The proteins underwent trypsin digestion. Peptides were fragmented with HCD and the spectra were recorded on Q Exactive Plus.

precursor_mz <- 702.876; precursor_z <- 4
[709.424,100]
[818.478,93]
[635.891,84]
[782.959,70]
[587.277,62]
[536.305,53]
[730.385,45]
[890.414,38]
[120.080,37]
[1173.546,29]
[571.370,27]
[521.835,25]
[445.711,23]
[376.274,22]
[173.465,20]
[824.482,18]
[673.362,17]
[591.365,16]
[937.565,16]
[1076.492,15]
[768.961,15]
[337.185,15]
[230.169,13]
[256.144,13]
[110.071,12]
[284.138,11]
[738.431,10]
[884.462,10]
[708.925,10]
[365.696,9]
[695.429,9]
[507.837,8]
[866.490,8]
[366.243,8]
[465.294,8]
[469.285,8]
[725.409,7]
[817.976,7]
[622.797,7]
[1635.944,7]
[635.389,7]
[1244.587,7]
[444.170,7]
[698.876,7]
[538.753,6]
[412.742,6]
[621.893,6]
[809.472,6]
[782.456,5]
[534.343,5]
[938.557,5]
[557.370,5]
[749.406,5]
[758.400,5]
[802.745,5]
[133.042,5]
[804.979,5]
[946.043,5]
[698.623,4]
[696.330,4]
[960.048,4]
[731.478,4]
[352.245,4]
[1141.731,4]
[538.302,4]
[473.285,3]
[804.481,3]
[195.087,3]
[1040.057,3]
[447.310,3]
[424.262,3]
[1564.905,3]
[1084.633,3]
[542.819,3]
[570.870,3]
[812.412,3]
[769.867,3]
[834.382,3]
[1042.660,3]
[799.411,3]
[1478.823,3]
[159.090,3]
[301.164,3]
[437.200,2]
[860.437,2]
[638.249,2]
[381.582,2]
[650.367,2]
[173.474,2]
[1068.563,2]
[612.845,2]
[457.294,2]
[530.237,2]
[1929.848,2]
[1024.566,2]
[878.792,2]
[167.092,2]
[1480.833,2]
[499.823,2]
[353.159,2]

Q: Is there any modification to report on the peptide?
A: Yes, a TMT 6/10/11-plex tag on the N-terminus, a TMT 6/10/11-plex tag on K3, carbamidomethylation on C14, carbamidomethylation on C17 and a TMT 6/10/11-plex tag on K18.

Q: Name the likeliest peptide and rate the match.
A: [+229.1629]-SGK[+229.1629]PTLVEFFAPWC[+57.0215]GHC[+57.0215]K[+229.1629], very strong

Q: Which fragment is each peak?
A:
| m/z | ion |
|---|---|
| 110.071 | imm. H |
| 120.080 | imm. F |
| 133.042 | imm. C(cam) |
| 159.090 | imm. W |
| 167.092 | int GH-CO |
| 195.087 | int GH |
| 230.169 | cleaved tag |
| 256.144 | int PW-CO |
| 284.138 | int PW |
| 337.185 | y3++ |
| 365.696 | y4++ |
| 366.243 | b3++ |
| 376.274 | y1+ |
| 437.200 | y5-NH3++ |
| 444.170 | int PWC[+57.0215] |
| 445.711 | y5++ |
| 465.294 | b5++ |
| 521.835 | b6++ |
| 530.237 | y6-NH3++ |
| 536.305 | y2+ |
| 538.753 | y6++ |
| 571.370 | b7++ |
| 587.277 | y7++ |
| 622.797 | y8++ |
| 635.891 | b8++ |
| 638.249 | int PWC[+57.0215]GH |
| 673.362 | y3+ |
| 696.330 | y9++ |
| 698.623 | parent-NH3++++ |
| 698.876 | parent-NH3++++ isotope |
| 709.424 | b9++ |
| 730.385 | y4+ |
| 731.478 | b3+ |
| 758.400 | b16+++ |
| 769.867 | y10++ |
| 782.959 | b10++ |
| 809.472 | b11-H2O++ |
| 818.478 | b11++ |
| 834.382 | y11++ |
| 890.414 | y5+ |
| 960.048 | b13++ |
| 1040.057 | b14++ |
| 1042.660 | b6+ |
| 1068.563 | b15++ |
| 1076.492 | y6+ |
| 1141.731 | b7+ |
| 1173.546 | y7+ |
| 1244.587 | y8+ |
| 1564.905 | b10+ |
| 1635.944 | b11+ |

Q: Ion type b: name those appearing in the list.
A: b3, b5, b6, b7, b8, b9, b10, b11, b13, b14, b15 and b16.

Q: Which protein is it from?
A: protein disulfide-isomerase (CTHT_0065740, G0SGB6, Chaetomium thermophilum), residues 37 to 54.

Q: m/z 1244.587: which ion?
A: The peak at m/z 1244.587 comes from y8+, that is, the last 8 residues (APWCGHCK), charge 1+.